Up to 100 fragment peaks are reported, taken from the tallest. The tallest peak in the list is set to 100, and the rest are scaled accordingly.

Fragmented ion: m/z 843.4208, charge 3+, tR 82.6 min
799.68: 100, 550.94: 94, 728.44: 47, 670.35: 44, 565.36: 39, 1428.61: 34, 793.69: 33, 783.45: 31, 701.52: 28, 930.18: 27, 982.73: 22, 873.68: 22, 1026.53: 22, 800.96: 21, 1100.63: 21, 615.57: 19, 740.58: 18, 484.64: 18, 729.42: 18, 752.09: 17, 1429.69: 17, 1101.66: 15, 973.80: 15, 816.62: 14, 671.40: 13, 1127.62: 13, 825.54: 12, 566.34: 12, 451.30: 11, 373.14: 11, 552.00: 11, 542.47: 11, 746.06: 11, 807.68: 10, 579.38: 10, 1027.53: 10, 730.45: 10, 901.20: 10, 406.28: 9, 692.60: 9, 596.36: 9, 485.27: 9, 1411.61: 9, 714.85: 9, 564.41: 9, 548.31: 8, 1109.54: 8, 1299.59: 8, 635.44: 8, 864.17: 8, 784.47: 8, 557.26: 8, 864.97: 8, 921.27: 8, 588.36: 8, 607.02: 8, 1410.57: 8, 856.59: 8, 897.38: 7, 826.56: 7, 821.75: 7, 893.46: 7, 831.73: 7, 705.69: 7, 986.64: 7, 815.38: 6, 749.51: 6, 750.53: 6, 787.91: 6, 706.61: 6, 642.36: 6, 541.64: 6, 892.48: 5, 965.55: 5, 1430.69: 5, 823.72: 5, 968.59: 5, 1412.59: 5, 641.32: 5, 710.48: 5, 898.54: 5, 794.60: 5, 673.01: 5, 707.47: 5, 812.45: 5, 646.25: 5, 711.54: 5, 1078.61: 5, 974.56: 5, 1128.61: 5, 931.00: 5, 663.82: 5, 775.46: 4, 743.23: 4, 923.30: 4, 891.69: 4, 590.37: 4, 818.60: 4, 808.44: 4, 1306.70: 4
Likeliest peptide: (tmtpro)-TC(triox)LLNETGDEPFQYK(tmtpro)N - good, 90%
PTMs: a TMTpro tag on the N-terminus, trioxidation on C2 and a TMTpro tag on K15 | Monoisotopic mass: 2527.2398 Da | Precursor mass error: +0.3 ppm | Intensity explained: 54% | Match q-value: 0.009 | Protein match: Glutamine synthetase (GLUL, P15104) | Position in protein: 358-373 | Taxon: Homo sapiens | Neutral mass: 2527.241 Da
Peak annotations: b1 at 406.28 | y2-NH3 at 548.31 | y6++ at 550.94 | b2 at 557.26 | y2 at 565.36 | y2 M+1 at 566.34 | y7++ at 615.57 | b9-H2O++ at 641.32 | a3 at 642.36 | b3 at 670.35 | b3 M+1 at 671.40 | y8++ at 673.01 | y9++ at 701.52 | y3-H2O at 710.48 | b10++ at 714.85 | y3 at 728.44 | y3 M+1 at 729.42 | y10++ at 752.09 | b4 at 783.45 | b4 M+1 at 784.47 | y11++ at 816.62 | y4 at 856.59 | y12++ at 873.68 | b5 at 897.38 | b5 M+1 at 898.54 | b13++ at 901.20 | y13++ at 930.18 | b14++ at 982.73 | b6 at 1026.53 | b6 M+1 at 1027.53 | y6 at 1100.63 | y6 M+1 at 1101.66 | b7-H2O at 1109.54 | b7 at 1127.62 | b7 M+1 at 1128.61 | b9 at 1299.59 | b10 at 1428.61 | b10 M+1 at 1429.69

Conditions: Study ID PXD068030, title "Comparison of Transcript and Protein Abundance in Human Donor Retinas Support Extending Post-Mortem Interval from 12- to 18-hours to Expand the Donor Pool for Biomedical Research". Taxon: Homo sapiens. Digested with trypsin. Instrument: Orbitrap Eclipse; fragmentation: CID. Expect fragment mass errors of up to 0.5 m/z.